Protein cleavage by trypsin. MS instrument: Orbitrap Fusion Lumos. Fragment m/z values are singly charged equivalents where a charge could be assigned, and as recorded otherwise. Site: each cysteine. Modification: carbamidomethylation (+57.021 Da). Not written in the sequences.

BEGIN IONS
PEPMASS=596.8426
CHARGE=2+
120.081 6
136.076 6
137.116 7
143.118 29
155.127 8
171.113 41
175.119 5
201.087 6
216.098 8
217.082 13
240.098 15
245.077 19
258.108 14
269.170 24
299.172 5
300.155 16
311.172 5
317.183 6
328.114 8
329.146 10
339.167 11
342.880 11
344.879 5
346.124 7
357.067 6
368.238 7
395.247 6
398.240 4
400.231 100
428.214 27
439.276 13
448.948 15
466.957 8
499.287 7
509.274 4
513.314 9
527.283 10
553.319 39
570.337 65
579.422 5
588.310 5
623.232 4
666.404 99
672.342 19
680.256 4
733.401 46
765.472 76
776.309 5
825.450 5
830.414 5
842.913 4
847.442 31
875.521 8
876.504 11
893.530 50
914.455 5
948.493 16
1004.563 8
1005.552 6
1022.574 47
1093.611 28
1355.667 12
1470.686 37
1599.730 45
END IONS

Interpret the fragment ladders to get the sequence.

Precursor m/z 596.8426 at 2+ works out to 1191.671 Da neutral mass.

The y series goes from the C-terminus, and its starting value is water plus a proton (19.018):
y1 155.127: +136.109 = K(+8.01)
y2 269.170: +114.043 = N
y3 368.238: +99.068 = V
y4 439.276: +71.038 = A
y5 553.319: +114.043 = N
y6 666.404: +113.085 = L/I
y7 765.472: +99.068 = V
y8 893.530: +128.058 = Q
y9 1022.574: +129.044 = E
y10 1093.611: +71.037 = A
Last y ion to whole peptide (MH+): 99.07 = V

b ions in order from the N-terminus, measured from a proton (1.007):
b2 171.113: +170.106 = a gap, perhaps A + V, or G + L/I
b3 300.155: +129.042 = E
b4 428.214: +128.059 = Q
b5 527.283: +99.069 = V
b? 825.450: +298.167 = an unresolved gap
From the final b ion to the whole peptide (MH+ minus water): 349.22 = an unresolved gap

VAEQVLNAVNK(+8) is the matched peptide, and its calculated mass is 1191.670 Da. These steps cannot tell L from I.

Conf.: very high
Annotation: 155.13 -> y1 | 269.17 -> y2 | 368.24 -> y3 | 439.28 -> y4 | 553.32 -> y5 | 666.40 -> y6 | 765.47 -> y7 | 893.53 -> y8 | 1022.57 -> y9 | 1093.61 -> y10 | 171.11 -> b2 | 300.16 -> b3 | 428.21 -> b4 | 527.28 -> b5 | 825.45 -> b8 | 137.12 -> y1-H2O | 876.50 -> y8-NH3 | 1004.56 -> y9-H2O | 1005.55 -> y9-NH3 | 509.27 -> b5-H2O | 143.12 -> a2 | 499.29 -> a5 | 201.09 -> AE internal | 240.10 -> EQ-H2O internal | 258.11 -> EQ internal | 299.17 -> LNA internal | 329.15 -> AEQ internal | 398.24 -> VLNA internal